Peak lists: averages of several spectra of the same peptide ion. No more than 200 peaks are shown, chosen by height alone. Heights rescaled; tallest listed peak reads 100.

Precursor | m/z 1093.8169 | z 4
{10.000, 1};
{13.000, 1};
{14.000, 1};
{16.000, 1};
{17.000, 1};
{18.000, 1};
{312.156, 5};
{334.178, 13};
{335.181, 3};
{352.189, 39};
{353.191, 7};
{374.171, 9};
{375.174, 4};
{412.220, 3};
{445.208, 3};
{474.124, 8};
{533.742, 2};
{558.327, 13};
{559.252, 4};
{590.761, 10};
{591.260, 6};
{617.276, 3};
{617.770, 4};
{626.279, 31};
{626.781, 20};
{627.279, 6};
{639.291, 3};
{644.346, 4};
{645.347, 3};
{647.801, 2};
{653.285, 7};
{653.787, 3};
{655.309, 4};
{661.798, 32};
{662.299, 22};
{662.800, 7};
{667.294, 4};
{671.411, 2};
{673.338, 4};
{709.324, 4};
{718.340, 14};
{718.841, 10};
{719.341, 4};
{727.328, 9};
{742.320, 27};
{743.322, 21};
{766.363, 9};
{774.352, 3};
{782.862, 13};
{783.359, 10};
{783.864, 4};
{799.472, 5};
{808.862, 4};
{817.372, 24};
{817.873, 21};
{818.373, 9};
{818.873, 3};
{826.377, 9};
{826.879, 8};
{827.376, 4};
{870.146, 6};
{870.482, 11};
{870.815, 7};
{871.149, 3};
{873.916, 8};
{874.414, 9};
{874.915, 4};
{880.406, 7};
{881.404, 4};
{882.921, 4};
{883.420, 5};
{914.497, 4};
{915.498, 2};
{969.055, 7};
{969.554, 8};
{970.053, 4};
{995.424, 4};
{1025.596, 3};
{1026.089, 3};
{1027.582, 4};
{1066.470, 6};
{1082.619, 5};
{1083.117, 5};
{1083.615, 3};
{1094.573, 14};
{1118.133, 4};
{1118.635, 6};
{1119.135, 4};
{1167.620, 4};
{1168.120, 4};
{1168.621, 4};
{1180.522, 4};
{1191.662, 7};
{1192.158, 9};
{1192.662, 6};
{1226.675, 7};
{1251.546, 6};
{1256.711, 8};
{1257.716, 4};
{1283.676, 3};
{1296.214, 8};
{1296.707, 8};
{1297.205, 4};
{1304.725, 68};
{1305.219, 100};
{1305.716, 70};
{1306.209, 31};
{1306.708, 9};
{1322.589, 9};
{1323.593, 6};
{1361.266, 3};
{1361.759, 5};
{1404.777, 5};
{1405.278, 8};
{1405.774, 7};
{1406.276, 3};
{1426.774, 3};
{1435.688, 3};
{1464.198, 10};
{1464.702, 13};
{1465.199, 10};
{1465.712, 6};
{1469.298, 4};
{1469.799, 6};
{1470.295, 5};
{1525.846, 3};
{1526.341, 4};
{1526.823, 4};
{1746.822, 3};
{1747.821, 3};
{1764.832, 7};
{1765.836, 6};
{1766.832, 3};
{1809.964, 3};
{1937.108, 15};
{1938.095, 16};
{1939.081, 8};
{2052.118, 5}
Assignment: HHQTYVNN[+0.9840]ANAALESLPEFANLPVEELITKLDQLPADKK (strong); else HHQTYVN[+0.9840]NANAALESLPEFANLPVEELITKLDQLPADKK (very weak)
Modified residues: deamidation on N8 | Backbone bonds with an ion: 23 of 38 | Protein match: Superoxide dismutase [Mn] (sodA, P00448) | Location: 31-69 | Organism: Escherichia coli
Fragment matches, assuming the first:
| m/z | ion |
|---|---|
| 1305.219 | y23(2+) 13C |
| 1305.716 | y23(2+) 13C2 |
| 1304.725 | y23(2+) |
| 661.798 | b12(2+) |
| 626.279 | b11(2+) |
| 1306.209 | y23(2+) 13C3 |
| 817.372 | b15-18(2+) |
| 662.299 | b12(2+) 13C |
| 817.873 | b15-18(2+) 13C |
| 626.781 | b11(2+) 13C |
| 1938.095 | y17 13C |
| 1937.108 | y17 |
| 718.340 | b13(2+) |
| 558.327 | y5 |
| 782.862 | b14(2+) |
| 870.482 | y23(3+) 13C |
| 718.841 | b13(2+) 13C |
| 590.761 | b10(2+) |
| 783.359 | b14(2+) 13C |
| 818.373 | b15-18(2+) 13C2 |
| 826.377 | b15(2+) |
| 1192.158 | y21(2+) 13C |
| 1322.589 | b12 |
| 766.363 | b6 |
| 374.171 | internal PEF |
| 874.414 | b16-18(2+) 13C |
| 1939.081 | y17 13C2 |
| 873.916 | b16-18(2+) |
| 1405.278 | y25(2+) 13C |
| 826.879 | b15(2+) 13C |
| 969.554 | y17(2+) 13C |
| 1296.214 | y23-17(2+) |
| 1296.707 | y23-17(2+) 13C |
| 1256.711 | y11 |
| 1191.662 | y21(2+) |
| 969.055 | y17(2+) |
| 870.815 | y23(3+) 13C2 |
| 662.800 | b12(2+) 13C2 |
| 1764.832 | b16 |
| 880.406 | b7 |
| 1405.774 | y25(2+) 13C2 |
| 653.285 | b12-17(2+) |
| 627.279 | b11(2+) 13C2 |
| 1323.593 | b12 13C |
| 870.146 | y23(3+) |
| 1066.470 | b9 |
| 591.260 | b10(2+) 13C |
| 1765.836 | b16 13C |
| 1192.662 | y21(2+) 13C2 |
| 1469.799 | y26(2+) 13C |
| 1118.635 | y20(2+) 13C |
| 1251.546 | b11 |
| 1404.777 | y25(2+) |
| 1361.759 | y24(2+) 13C |
| 799.472 | y7 |
| 1083.117 | y19(2+) 13C |
| 1082.619 | y19(2+) |
| 1470.295 | y26(2+) 13C2 |
| 883.420 | b16(2+) 13C |
| 375.174 | internal PEF 13C |
| 1027.582 | y9 |
| 1118.133 | y20(2+) |
| 1297.205 | y23-17(2+) 13C2 |
| 719.341 | b13(2+) 13C2 |
| 783.864 | b14(2+) 13C2 |
| 874.915 | b16-18(2+) 13C2 |
| 995.424 | b8 |
| 1257.716 | y11 13C |
| 882.921 | b16(2+) |
| 970.053 | y17(2+) 13C2 |
| 559.252 | internal PEFAN |
| 827.376 | b15(2+) 13C2 |
| 617.770 | b11-17(2+) |
| 1180.522 | b10 |
| 1119.135 | y20(2+) 13C2 |
| 1526.341 | y27(2+) 13C |
| 881.404 | b7 13C |
| 1526.823 | y27(2+) 13C2 |
| 667.294 | b5 |
| 1469.298 | y26(2+) |
| 914.497 | y8 |
| 1406.276 | y25(2+) 13C3 |
| 1435.688 | b13 |
| 653.787 | b12-17(2+) 13C |
| 818.873 | b15-18(2+) 13C3 |
| 1361.266 | y24(2+) |
| 774.352 | b14-17(2+) |
| 871.149 | y23(3+) 13C3 |
| 1766.832 | b16 13C2 |
| 1026.089 | y18(2+) 13C |
| 1083.615 | y19(2+) 13C2 |
| 1746.822 | b16-18 |
| 1747.821 | b16-18 13C |
| 412.220 | internal PADK |
| 617.276 | b11-18(2+) |
| 1025.596 | y18(2+) |
| 445.208 | internal PEFA |
| 1525.846 | y27(2+) |
| 533.742 | b9(2+) |
| 671.411 | y6 |
| 915.498 | y8 13C |

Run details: organism=Escherichia coli. Fragmentation = HCD.